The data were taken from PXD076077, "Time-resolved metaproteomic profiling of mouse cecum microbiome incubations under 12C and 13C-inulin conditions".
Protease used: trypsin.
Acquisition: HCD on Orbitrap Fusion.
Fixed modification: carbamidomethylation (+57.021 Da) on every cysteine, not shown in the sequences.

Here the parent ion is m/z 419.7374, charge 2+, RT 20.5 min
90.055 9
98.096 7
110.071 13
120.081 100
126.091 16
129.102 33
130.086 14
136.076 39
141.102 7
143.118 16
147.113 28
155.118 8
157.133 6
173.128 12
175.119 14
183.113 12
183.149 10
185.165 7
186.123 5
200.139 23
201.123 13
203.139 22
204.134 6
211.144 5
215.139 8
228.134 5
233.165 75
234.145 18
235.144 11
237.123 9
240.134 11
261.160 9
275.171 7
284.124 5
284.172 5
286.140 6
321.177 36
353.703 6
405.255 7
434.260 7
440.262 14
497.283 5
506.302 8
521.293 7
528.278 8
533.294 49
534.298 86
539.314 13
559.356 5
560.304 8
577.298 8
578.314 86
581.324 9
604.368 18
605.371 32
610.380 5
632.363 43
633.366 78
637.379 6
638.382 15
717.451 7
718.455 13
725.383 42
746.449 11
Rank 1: LFGSISSK - 0.99
PTMs: none
Elemental formula: C38H63N9O12
Theoretical neutral mass: 837.4596 Da
Intensity explained: 38%
Bonds covered: 7 of 7
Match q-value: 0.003
Observed mass: 837.460 Da
What each peak is: 120.081 (immonium F); 129.102 (y1-H2O+); 130.086 (y1-NH3+); 147.113 (y1+); 233.165 (a2+); 234.145 (y2+); 261.160 (b2+); 321.177 (y3+); 434.260 (y4+); 521.293 (y5+); 560.304 (y6-H2O+); 578.314 (y6+); 725.383 (y7+)